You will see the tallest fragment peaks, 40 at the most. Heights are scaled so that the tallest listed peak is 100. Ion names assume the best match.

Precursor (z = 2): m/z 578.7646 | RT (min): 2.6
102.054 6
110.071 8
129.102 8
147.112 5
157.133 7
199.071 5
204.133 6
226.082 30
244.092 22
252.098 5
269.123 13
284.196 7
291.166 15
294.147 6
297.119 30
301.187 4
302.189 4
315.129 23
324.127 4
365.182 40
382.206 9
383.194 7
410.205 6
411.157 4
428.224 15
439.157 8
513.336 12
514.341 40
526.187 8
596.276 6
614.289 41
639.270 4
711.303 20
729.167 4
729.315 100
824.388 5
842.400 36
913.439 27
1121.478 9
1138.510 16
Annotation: 147.112: y1 +K, 204.133: y2 +G, 291.166: y3 +S, 428.224: y4 +H, 614.289: y6 +GE, 842.400: y8 +ID, 913.439: y9 +A, 244.092: b2 +EN, 315.129: b3 +A, 129.102: y1-H2O, 596.276: y6-H2O, 824.388: y8-H2O, 226.082: b2-H2O, 297.119: b3-H2O, 410.205: b4-H2O, 102.054: a1, 324.127: GEH internal, 439.157: DGEH internal, 110.071: immonium H
Best hit: ENAIDGEHSGK (0.99)
Modified residues: none; Elemental formula: C46H73N15O20; Precursor mass error: -0.8 ppm

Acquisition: Experimental condition: material: cells. Cleavage enzyme: trypsin. Data were collected on Orbitrap Fusion Lumos.